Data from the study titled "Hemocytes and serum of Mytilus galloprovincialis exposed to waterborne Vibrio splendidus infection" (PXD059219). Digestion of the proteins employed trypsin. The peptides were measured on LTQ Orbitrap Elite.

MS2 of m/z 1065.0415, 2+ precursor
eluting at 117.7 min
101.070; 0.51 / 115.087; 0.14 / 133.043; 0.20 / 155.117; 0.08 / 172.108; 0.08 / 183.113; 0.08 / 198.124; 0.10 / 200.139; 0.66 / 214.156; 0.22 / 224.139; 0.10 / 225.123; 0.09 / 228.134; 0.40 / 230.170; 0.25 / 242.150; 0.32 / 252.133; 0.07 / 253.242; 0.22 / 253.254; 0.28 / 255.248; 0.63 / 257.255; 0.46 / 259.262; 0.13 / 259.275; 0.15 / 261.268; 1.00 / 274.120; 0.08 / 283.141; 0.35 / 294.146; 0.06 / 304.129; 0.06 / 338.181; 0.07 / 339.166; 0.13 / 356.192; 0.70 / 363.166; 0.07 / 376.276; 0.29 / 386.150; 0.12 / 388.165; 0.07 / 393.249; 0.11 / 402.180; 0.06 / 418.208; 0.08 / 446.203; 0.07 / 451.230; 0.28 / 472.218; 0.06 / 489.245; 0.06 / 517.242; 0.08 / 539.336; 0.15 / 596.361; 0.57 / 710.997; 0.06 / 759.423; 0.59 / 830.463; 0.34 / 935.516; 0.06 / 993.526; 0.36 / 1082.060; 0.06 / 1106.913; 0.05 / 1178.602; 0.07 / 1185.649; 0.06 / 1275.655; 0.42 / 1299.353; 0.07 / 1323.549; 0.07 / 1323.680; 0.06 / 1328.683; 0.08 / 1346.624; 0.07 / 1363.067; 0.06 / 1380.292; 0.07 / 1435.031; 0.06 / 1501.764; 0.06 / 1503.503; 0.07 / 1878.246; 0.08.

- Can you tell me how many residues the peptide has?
  16 amino acid residues.

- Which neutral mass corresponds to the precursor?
  Subtract 1.00728 from the m/z and multiply the result by 2: 2128.068 Da.

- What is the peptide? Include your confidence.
  #1 NLQLC[Carbamidomethyl]PQPGQYAYGYK[TMT6plex] (confidence 99%)

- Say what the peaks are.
  b3 (356.192), a2 (200.139), y4 (759.423), y3 (596.361), Q immonium (101.070), y9 (1275.655), b2 (228.134), y6 (993.526), QPG internal (283.141), y5 (830.463), y1 (376.276), tag ion (230.170), C(cam) immonium (133.043), y2 (539.336), b3-NH3 (339.166), C[Carbamidomethyl]PQ internal (386.150), PGQYA internal (517.242), y8 (1178.602), PGQY internal (446.203), b3-H2O (338.181), QYA internal (363.166), QLC[Carbamidomethyl] internal (402.180)

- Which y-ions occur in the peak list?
  y1, y2, y3, y4, y5, y6, y8 and y9.

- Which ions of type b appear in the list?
  b2 and b3.